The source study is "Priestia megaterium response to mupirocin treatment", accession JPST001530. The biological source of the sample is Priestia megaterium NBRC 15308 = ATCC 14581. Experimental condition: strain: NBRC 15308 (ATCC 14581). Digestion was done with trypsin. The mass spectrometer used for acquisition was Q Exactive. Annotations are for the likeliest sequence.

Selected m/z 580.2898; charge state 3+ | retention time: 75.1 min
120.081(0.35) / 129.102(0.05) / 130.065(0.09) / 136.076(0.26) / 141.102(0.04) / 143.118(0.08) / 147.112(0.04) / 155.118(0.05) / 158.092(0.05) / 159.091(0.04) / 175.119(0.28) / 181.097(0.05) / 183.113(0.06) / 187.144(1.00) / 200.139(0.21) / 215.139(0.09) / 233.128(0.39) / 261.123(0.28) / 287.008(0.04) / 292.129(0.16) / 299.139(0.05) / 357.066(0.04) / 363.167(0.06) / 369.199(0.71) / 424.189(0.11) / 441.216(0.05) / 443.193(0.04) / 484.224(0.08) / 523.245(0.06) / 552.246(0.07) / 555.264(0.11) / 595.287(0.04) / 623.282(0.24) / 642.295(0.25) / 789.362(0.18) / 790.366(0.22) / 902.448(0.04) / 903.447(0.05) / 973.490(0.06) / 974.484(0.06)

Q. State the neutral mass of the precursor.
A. 1737.848 Da, from (m/z − 1.00728) × 3.

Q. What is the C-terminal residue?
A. It is arginine (R).

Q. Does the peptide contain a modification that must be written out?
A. No modifications to list.

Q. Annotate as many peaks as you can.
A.
175.119: y1 +R
369.199: y3 +GH
484.224: y4 +D
555.264: y5 +A
642.295: y6 +S
789.362: y7 +F
902.448: y8 +I
973.490: y9 +A
215.139: b2 +TL
158.092: y1-NH3
187.144: a2
233.128: int. PY-CO
261.123: int. PY
292.129: int. YQ
363.167: int. YQA
424.189: int. PYY
552.246: int. PYYQ
623.282: int. PYYQA
120.081: Imm-F
136.076: Imm-Y

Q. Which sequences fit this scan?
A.
  TLPYYQAIFSADGHR	confident

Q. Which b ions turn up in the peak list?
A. b2.

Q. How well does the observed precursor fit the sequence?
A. We calculate m/z 580.2898, so the error is +0.1 ppm.